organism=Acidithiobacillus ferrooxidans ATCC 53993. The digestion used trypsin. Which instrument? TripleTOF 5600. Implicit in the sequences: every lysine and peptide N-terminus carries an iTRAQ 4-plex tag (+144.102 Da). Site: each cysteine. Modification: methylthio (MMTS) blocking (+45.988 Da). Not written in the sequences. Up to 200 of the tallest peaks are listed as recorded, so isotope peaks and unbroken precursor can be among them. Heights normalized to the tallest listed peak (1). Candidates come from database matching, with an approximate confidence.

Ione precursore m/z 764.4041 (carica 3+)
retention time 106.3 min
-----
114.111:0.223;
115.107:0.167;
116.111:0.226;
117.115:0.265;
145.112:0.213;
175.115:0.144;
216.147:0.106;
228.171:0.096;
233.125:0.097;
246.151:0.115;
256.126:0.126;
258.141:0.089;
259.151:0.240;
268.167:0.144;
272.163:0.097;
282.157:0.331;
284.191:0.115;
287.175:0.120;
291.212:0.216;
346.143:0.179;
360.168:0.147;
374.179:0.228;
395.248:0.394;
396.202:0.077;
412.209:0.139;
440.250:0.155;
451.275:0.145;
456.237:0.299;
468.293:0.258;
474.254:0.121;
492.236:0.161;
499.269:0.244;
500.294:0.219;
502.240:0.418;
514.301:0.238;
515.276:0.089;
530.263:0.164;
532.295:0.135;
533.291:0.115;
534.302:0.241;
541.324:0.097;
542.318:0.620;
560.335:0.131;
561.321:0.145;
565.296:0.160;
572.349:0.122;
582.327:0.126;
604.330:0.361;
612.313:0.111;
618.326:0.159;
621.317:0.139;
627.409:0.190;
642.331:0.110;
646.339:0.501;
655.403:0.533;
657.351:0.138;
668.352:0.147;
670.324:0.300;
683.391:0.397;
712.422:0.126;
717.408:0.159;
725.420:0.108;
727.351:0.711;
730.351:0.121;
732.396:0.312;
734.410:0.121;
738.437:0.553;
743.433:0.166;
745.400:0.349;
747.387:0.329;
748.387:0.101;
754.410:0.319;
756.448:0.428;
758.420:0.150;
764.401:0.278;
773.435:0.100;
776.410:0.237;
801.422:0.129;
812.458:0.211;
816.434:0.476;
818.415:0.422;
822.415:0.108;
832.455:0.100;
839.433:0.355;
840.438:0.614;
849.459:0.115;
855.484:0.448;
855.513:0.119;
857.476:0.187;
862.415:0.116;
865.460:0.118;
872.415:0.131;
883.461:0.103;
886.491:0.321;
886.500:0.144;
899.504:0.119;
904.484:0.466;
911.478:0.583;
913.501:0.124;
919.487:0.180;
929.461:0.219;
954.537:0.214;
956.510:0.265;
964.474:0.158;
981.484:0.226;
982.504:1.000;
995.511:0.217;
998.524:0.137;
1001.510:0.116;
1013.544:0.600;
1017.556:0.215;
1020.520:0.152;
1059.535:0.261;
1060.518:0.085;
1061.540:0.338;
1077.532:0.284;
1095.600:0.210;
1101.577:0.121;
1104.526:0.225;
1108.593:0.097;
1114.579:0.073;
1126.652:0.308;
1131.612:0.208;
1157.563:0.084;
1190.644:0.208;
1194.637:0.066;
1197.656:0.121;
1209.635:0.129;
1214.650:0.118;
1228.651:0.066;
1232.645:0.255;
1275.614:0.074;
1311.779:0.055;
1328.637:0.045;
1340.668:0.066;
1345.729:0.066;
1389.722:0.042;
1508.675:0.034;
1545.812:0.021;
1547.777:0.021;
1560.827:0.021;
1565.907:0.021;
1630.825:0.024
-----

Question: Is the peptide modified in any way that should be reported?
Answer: Yes. What should be reported: oxidation on M8 and oxidation on M17.

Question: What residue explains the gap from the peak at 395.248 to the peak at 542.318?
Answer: The peaks are 147.070 apart, matching phenylalanine (F) with residue mass 147.068.

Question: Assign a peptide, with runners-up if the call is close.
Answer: HLFITPTM(+15.99)LGTTATNPM(+15.99)LR (high, 99%)

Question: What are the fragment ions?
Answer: 114.111 = reporter ion, 115.107 = reporter ion, 116.111 = reporter ion, 117.115 = reporter ion, 175.115 = y1, 346.143 = int(PTM(+15.99)), 395.248 = b2, 468.293 = y4-CH4SO, 502.240 = y9-NH3²⁺, 530.263 = y10-H2O²⁺, 532.295 = y4, 542.318 = b3, 627.409 = a4, 646.339 = y5, 655.403 = b4, 730.351 = y6-NH3, 738.437 = b5-H2O, 747.387 = y6, 748.387 = y6+i, 756.448 = b5, 764.401 = precursor³⁺, 818.415 = y7, 954.537 = b7, 956.510 = y9-CH4SO, 1020.520 = y9, 1059.535 = y10-H2O, 1060.518 = y10-NH3, 1077.532 = y10, 1101.577 = b8, 1214.650 = b9

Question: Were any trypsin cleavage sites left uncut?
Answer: No, none.

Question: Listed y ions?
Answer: y1, y4, y5, y6, y7, y9 and y10.